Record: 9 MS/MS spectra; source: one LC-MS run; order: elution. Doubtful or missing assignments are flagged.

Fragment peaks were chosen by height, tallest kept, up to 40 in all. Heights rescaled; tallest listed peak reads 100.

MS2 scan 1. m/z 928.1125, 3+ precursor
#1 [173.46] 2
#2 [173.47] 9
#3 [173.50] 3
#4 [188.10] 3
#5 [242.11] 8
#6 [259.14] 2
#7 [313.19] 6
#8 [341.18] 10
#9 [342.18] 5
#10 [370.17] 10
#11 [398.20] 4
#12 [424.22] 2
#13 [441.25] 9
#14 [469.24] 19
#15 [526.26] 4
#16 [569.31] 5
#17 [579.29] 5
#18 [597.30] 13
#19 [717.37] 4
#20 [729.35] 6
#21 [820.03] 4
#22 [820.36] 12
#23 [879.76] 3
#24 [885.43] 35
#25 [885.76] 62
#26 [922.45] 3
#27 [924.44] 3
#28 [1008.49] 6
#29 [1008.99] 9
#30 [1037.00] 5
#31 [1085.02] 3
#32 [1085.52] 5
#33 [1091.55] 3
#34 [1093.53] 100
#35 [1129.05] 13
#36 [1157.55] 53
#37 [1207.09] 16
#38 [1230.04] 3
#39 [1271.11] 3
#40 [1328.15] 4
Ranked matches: {"GAP[Oxidation]GAVGAP[Oxidation]GPAGANGDRGEAGPAGP[Oxidation]AGPAGPR": "unlikely", "GAP[Oxidation]GAVGAP[Oxidation]GPAGANGDRGEAGPAGPAGP[Oxidation]AGPR": "unlikely", "GAP[Oxidation]GAVGAP[Oxidation]GPAGANGDRGEAGPAGPAGPAGP[Oxidation]R": "unlikely", "GAP[Oxidation]GAVGAP[Oxidation]GPAGANGDRGEAGP[Oxidation]AGPAGPAGPR": "unlikely"}
These differ only in where the modification sits.
Annotated peaks for the first candidate:
#1 [173.46] 2 none
#2 [173.47] 9 none
#3 [173.50] 3 none
#4 [188.10] 3 none
#5 [242.11] 8 b3
#6 [259.14] 2 none
#7 [313.19] 6 none
#8 [341.18] 10 int(P[Oxidation]GAV)
#9 [342.18] 5 a5
#10 [370.17] 10 b5
#11 [398.20] 4 y9++
#12 [424.22] 2 none
#13 [441.25] 9 a6
#14 [469.24] 19 b6
#15 [526.26] 4 b7
#16 [569.31] 5 a8
#17 [579.29] 5 b8-H2O
#18 [597.30] 13 b8
#19 [717.37] 4 y16++
#20 [729.35] 6 none
#21 [820.03] 4 none
#22 [820.36] 12 none
#23 [879.76] 3 none
#24 [885.43] 35 y31+++
#25 [885.76] 62 y31+++ M+1
#26 [922.45] 3 prec-NH3+++
#27 [924.44] 3 y21++
#28 [1008.49] 6 y23++
#29 [1008.99] 9 y23++ M+1
#30 [1037.00] 5 y24++
#31 [1085.02] 3 y25-NH3++
#32 [1085.52] 5 y25-NH3++ M+1
#33 [1091.55] 3 y13
#34 [1093.53] 100 y25++
#35 [1129.05] 13 y26++
#36 [1157.55] 53 y27++
#37 [1207.09] 16 y28++
#38 [1230.04] 3 none
#39 [1271.11] 3 y30++
#40 [1328.15] 4 none

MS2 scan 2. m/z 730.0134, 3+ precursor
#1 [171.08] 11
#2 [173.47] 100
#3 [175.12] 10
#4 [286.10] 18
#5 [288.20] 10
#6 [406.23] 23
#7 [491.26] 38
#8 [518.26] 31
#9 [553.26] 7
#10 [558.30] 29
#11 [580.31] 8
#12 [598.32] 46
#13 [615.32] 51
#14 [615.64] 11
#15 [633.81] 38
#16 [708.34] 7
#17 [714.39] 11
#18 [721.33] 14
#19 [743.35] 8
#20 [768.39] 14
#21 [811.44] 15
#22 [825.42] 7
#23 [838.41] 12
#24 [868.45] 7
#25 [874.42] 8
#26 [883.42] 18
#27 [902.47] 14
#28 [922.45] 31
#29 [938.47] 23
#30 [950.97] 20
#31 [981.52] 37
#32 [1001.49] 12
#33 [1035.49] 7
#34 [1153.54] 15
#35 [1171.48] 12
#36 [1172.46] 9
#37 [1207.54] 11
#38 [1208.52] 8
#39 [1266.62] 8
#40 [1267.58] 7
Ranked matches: {"GETGPAGRP[Oxidation]GEAGPP[Oxidation]GPP[Oxidation]GPAGEK": "unlikely"}
Annotated peaks:
#1 [171.08] 11 none
#2 [173.47] 100 none
#3 [175.12] 10 none
#4 [286.10] 18 none
#5 [288.20] 10 none
#6 [406.23] 23 none
#7 [491.26] 38 none
#8 [518.26] 31 y11++
#9 [553.26] 7 none
#10 [558.30] 29 y6
#11 [580.31] 8 none
#12 [598.32] 46 none
#13 [615.32] 51 none
#14 [615.64] 11 none
#15 [633.81] 38 none
#16 [708.34] 7 b8-H2O
#17 [714.39] 11 none
#18 [721.33] 14 none
#19 [743.35] 8 none
#20 [768.39] 14 y8
#21 [811.44] 15 none
#22 [825.42] 7 y9
#23 [838.41] 12 y18++
#24 [868.45] 7 none
#25 [874.42] 8 none
#26 [883.42] 18 none
#27 [902.47] 14 none
#28 [922.45] 31 y20++
#29 [938.47] 23 y10
#30 [950.97] 20 y21++
#31 [981.52] 37 none
#32 [1001.49] 12 y22++
#33 [1035.49] 7 none
#34 [1153.54] 15 b13
#35 [1171.48] 12 none
#36 [1172.46] 9 none
#37 [1207.54] 11 none
#38 [1208.52] 8 none
#39 [1266.62] 8 none
#40 [1267.58] 7 none

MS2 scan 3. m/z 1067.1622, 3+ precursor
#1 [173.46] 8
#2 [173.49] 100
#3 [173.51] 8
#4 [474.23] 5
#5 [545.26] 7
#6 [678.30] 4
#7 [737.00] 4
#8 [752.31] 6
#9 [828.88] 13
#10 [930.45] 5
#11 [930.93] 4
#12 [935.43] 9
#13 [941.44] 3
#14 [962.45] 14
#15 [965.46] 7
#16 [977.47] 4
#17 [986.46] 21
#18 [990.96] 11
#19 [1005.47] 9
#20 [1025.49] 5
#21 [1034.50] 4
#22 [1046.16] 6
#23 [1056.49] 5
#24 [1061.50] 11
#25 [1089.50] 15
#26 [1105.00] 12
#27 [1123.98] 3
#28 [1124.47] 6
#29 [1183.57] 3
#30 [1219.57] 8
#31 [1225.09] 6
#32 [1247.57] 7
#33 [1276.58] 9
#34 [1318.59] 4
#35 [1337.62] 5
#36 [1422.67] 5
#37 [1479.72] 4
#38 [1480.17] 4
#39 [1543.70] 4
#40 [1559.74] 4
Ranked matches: {"GGAGP[Oxidation]P[Oxidation]GPEGGKGPAGPP[Oxidation]GP[Oxidation]PGAAGTP[Oxidation]GLQGM[Oxidation]P[Oxidation]GER": "unlikely", "GGAGP[Oxidation]P[Oxidation]GPEGGKGPAGP[Oxidation]PGPP[Oxidation]GAAGTP[Oxidation]GLQGM[Oxidation]P[Oxidation]GER": "unlikely", "GGAGP[Oxidation]P[Oxidation]GPEGGKGPAGP[Oxidation]P[Oxidation]GPPGAAGTP[Oxidation]GLQGM[Oxidation]P[Oxidation]GER": "unlikely"}
These differ only in where the modification sits.
Annotated peaks for the first candidate:
#1 [173.46] 8 none
#2 [173.49] 100 none
#3 [173.51] 8 none
#4 [474.23] 5 y4
#5 [545.26] 7 y10++
#6 [678.30] 4 none
#7 [737.00] 4 none
#8 [752.31] 6 b9
#9 [828.88] 13 b20++
#10 [930.45] 5 y20-CH4SO++
#11 [930.93] 4 none
#12 [935.43] 9 none
#13 [941.44] 3 b23++
#14 [962.45] 14 y20++
#15 [965.46] 7 none
#16 [977.47] 4 none
#17 [986.46] 21 none
#18 [990.96] 11 y21++
#19 [1005.47] 9 b25++
#20 [1025.49] 5 y10-CH4SO
#21 [1034.50] 4 none
#22 [1046.16] 6 none
#23 [1056.49] 5 none
#24 [1061.50] 11 prec-NH3+++
#25 [1089.50] 15 y10
#26 [1105.00] 12 none
#27 [1123.98] 3 none
#28 [1124.47] 6 none
#29 [1183.57] 3 y12-CH4SO
#30 [1219.57] 8 b15
#31 [1225.09] 6 none
#32 [1247.57] 7 y12
#33 [1276.58] 9 b16
#34 [1318.59] 4 y13
#35 [1337.62] 5 y29++
#36 [1422.67] 5 y31++
#37 [1479.72] 4 y16-CH4SO
#38 [1480.17] 4 none
#39 [1543.70] 4 b19
#40 [1559.74] 4 none

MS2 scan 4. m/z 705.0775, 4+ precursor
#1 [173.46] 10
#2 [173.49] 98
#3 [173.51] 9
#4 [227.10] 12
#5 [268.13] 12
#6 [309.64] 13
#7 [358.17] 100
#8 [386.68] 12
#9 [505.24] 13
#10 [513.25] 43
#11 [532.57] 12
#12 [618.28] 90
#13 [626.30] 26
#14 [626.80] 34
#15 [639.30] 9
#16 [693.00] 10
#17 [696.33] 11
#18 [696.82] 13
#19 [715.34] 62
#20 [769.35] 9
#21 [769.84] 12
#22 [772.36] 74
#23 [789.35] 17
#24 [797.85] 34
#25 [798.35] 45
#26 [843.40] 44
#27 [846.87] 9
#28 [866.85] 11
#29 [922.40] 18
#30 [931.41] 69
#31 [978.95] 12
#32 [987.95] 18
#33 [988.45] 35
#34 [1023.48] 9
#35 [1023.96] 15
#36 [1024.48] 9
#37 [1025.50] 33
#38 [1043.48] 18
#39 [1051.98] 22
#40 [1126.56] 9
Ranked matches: {"QGPSGPSGERGPP[Oxidation]GP[Oxidation]M[Oxidation]GPP[Oxidation]GLAGPP[Oxidation]GESGR": "unlikely", "QGPSGPSGERGP[Oxidation]P[Oxidation]GPM[Oxidation]GPP[Oxidation]GLAGPP[Oxidation]GESGR": "unlikely"}
These differ only in where the modification sits.
Annotated peaks for the first candidate:
#1 [173.46] 10 none
#2 [173.49] 98 none
#3 [173.51] 9 none
#4 [227.10] 12 none
#5 [268.13] 12 int(GPP[Oxidation])
#6 [309.64] 13 y6++
#7 [358.17] 100 y7++
#8 [386.68] 12 y8++
#9 [505.24] 13 y5
#10 [513.25] 43 none
#11 [532.57] 12 none
#12 [618.28] 90 y6
#13 [626.30] 26 none
#14 [626.80] 34 none
#15 [639.30] 9 b14++
#16 [693.00] 10 none
#17 [696.33] 11 none
#18 [696.82] 13 none
#19 [715.34] 62 y7
#20 [769.35] 9 none
#21 [769.84] 12 none
#22 [772.36] 74 y8
#23 [789.35] 17 none
#24 [797.85] 34 b17++
#25 [798.35] 45 b17++ M+1
#26 [843.40] 44 y9
#27 [846.87] 9 none
#28 [866.85] 11 none
#29 [922.40] 18 b20-H2O++
#30 [931.41] 69 b20++
#31 [978.95] 12 b21-H2O++
#32 [987.95] 18 b21++
#33 [988.45] 35 b21++ M+1
#34 [1023.48] 9 b22++
#35 [1023.96] 15 none
#36 [1024.48] 9 none
#37 [1025.50] 33 none
#38 [1043.48] 18 none
#39 [1051.98] 22 b23++
#40 [1126.56] 9 y12

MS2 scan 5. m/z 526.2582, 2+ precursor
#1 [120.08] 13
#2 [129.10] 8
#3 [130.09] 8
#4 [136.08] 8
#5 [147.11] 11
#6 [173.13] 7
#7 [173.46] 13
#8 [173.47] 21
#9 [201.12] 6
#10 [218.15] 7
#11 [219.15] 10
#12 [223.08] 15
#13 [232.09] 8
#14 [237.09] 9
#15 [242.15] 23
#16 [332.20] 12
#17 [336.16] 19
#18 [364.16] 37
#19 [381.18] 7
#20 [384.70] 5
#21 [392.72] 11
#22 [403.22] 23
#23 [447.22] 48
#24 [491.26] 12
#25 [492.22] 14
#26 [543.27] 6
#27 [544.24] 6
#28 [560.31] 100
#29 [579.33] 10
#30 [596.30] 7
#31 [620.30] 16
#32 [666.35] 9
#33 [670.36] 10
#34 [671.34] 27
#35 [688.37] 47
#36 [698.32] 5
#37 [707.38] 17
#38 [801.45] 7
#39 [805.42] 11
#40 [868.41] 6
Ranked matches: {"C[Trioxidation]VLQIDNAK": "probable"}
Mods: trioxidation on C1
Theoretical neutral mass: 1050.5016 Da
Annotated peaks:
#1 [120.08] 13 none
#2 [129.10] 8 y1-H2O
#3 [130.09] 8 y1-NH3
#4 [136.08] 8 none
#5 [147.11] 11 y1
#6 [173.13] 7 none
#7 [173.46] 13 none
#8 [173.47] 21 none
#9 [201.12] 6 y2-NH3
#10 [218.15] 7 y2
#11 [219.15] 10 none
#12 [223.08] 15 a2
#13 [232.09] 8 none
#14 [237.09] 9 none
#15 [242.15] 23 int(LQ)
#16 [332.20] 12 y3
#17 [336.16] 19 a3
#18 [364.16] 37 b3
#19 [381.18] 7 none
#20 [384.70] 5 none
#21 [392.72] 11 y7-NH3++
#22 [403.22] 23 none
#23 [447.22] 48 y4
#24 [491.26] 12 none
#25 [492.22] 14 b4
#26 [543.27] 6 none
#27 [544.24] 6 none
#28 [560.31] 100 y5
#29 [579.33] 10 none
#30 [596.30] 7 none
#31 [620.30] 16 none
#32 [666.35] 9 none
#33 [670.36] 10 y6-H2O
#34 [671.34] 27 y6-NH3
#35 [688.37] 47 y6
#36 [698.32] 5 none
#37 [707.38] 17 none
#38 [801.45] 7 y7
#39 [805.42] 11 none
#40 [868.41] 6 none

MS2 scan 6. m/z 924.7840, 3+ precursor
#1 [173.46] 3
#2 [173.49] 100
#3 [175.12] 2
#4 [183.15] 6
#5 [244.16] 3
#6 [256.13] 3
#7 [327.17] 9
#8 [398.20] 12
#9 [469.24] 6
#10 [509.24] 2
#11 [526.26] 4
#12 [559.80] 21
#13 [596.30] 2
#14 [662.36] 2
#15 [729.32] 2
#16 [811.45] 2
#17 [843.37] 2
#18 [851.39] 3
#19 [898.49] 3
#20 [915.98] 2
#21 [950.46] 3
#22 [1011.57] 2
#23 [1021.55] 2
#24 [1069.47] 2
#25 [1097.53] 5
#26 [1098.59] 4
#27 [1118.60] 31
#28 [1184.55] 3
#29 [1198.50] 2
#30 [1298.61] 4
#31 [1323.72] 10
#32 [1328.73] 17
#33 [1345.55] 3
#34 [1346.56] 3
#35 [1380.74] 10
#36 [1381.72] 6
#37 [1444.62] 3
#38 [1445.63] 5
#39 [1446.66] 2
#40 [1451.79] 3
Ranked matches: {"LFYAM[Dioxidation]AGGPEEM[Oxidation]VPIPGNTNYAILR": "unlikely"}
Annotated peaks:
#1 [173.46] 3 none
#2 [173.49] 100 none
#3 [175.12] 2 y1
#4 [183.15] 6 none
#5 [244.16] 3 none
#6 [256.13] 3 none
#7 [327.17] 9 none
#8 [398.20] 12 none
#9 [469.24] 6 none
#10 [509.24] 2 none
#11 [526.26] 4 none
#12 [559.80] 21 y10++
#13 [596.30] 2 none
#14 [662.36] 2 none
#15 [729.32] 2 b6
#16 [811.45] 2 none
#17 [843.37] 2 b8
#18 [851.39] 3 none
#19 [898.49] 3 none
#20 [915.98] 2 none
#21 [950.46] 3 none
#22 [1011.57] 2 none
#23 [1021.55] 2 y9
#24 [1069.47] 2 b10
#25 [1097.53] 5 none
#26 [1098.59] 4 none
#27 [1118.60] 31 y10
#28 [1184.55] 3 none
#29 [1198.50] 2 b11
#30 [1298.61] 4 none
#31 [1323.72] 10 none
#32 [1328.73] 17 y12
#33 [1345.55] 3 b12
#34 [1346.56] 3 b12 M+1
#35 [1380.74] 10 none
#36 [1381.72] 6 none
#37 [1444.62] 3 b13
#38 [1445.63] 5 b13 M+1
#39 [1446.66] 2 none
#40 [1451.79] 3 none

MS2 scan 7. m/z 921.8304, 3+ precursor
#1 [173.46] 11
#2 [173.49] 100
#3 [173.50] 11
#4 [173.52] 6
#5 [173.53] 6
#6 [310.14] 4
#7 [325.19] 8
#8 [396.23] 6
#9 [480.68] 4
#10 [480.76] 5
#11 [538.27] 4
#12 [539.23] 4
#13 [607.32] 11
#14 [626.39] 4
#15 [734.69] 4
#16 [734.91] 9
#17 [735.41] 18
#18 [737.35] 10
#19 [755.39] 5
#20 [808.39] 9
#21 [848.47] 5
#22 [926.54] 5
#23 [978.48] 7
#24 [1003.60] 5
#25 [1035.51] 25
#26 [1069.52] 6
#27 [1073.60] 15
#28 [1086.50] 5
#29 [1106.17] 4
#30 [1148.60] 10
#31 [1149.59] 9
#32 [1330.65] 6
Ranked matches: {"KLAYVAAGDLAPINAFIGGLAAQEVM[Dioxidation]K": "possible"}
Annotated peaks:
#1 [173.46] 11 none
#2 [173.49] 100 none
#3 [173.50] 11 none
#4 [173.52] 6 none
#5 [173.53] 6 none
#6 [310.14] 4 y2
#7 [325.19] 8 int(PIN)
#8 [396.23] 6 int(APIN)
#9 [480.68] 4 none
#10 [480.76] 5 none
#11 [538.27] 4 none
#12 [539.23] 4 none
#13 [607.32] 11 none
#14 [626.39] 4 none
#15 [734.69] 4 none
#16 [734.91] 9 b15++
#17 [735.41] 18 none
#18 [737.35] 10 y6
#19 [755.39] 5 none
#20 [808.39] 9 y7
#21 [848.47] 5 none
#22 [926.54] 5 none
#23 [978.48] 7 none
#24 [1003.60] 5 none
#25 [1035.51] 25 y10
#26 [1069.52] 6 none
#27 [1073.60] 15 b11
#28 [1086.50] 5 none
#29 [1106.17] 4 none
#30 [1148.60] 10 y11
#31 [1149.59] 9 none
#32 [1330.65] 6 none

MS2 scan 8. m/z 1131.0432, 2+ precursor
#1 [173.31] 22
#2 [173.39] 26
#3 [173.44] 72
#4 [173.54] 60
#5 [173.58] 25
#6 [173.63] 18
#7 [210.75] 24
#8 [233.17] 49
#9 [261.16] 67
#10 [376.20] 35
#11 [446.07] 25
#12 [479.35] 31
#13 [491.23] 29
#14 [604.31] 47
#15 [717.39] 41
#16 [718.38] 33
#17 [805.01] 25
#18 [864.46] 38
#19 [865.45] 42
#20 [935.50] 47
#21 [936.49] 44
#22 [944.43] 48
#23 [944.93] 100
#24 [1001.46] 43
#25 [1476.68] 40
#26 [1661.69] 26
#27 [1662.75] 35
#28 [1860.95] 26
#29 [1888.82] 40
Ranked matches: {"IFLP[Oxidation]EDAYM[Oxidation]DVAFLLDNSR": "unlikely"}
Annotated peaks:
#1 [173.31] 22 none
#2 [173.39] 26 none
#3 [173.44] 72 none
#4 [173.54] 60 none
#5 [173.58] 25 none
#6 [173.63] 18 none
#7 [210.75] 24 none
#8 [233.17] 49 a2
#9 [261.16] 67 b2
#10 [376.20] 35 y3
#11 [446.07] 25 none
#12 [479.35] 31 none
#13 [491.23] 29 y4
#14 [604.31] 47 y5
#15 [717.39] 41 y6
#16 [718.38] 33 none
#17 [805.01] 25 none
#18 [864.46] 38 y7
#19 [865.45] 42 none
#20 [935.50] 47 y8
#21 [936.49] 44 none
#22 [944.43] 48 y16++
#23 [944.93] 100 y16++ M+1
#24 [1001.46] 43 none
#25 [1476.68] 40 none
#26 [1661.69] 26 none
#27 [1662.75] 35 none
#28 [1860.95] 26 none
#29 [1888.82] 40 none

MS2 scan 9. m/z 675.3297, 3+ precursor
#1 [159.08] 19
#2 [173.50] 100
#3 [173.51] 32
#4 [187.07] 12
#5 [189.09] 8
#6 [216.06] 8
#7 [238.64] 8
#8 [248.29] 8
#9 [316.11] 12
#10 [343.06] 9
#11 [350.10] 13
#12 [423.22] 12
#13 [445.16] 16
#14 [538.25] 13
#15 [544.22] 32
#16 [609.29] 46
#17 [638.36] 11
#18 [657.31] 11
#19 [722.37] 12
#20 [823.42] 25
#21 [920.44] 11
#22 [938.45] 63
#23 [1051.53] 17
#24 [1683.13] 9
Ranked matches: {"DAEEVISQTIDTIADM[Dioxidation]IK": "probable"}
Mods: dioxidation on M16
Theoretical neutral mass: 2022.9667 Da
Annotated peaks:
#1 [159.08] 19 a2
#2 [173.50] 100 none
#3 [173.51] 32 none
#4 [187.07] 12 b2
#5 [189.09] 8 none
#6 [216.06] 8 none
#7 [238.64] 8 none
#8 [248.29] 8 none
#9 [316.11] 12 b3
#10 [343.06] 9 none
#11 [350.10] 13 int(ADM[Dioxidation])
#12 [423.22] 12 y3
#13 [445.16] 16 b4
#14 [538.25] 13 y4
#15 [544.22] 32 b5
#16 [609.29] 46 y5
#17 [638.36] 11 none
#18 [657.31] 11 b6
#19 [722.37] 12 y6
#20 [823.42] 25 y7
#21 [920.44] 11 y8-H2O
#22 [938.45] 63 y8
#23 [1051.53] 17 y9
#24 [1683.13] 9 none

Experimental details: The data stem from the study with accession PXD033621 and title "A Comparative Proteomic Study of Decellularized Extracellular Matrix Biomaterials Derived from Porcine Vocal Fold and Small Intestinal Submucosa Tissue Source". Species: Sus scrofa. The sample: material: small intestinal submucosa; treatment: decellularized (commercial). The protease used was trypsin. The instrument was Orbitrap Fusion.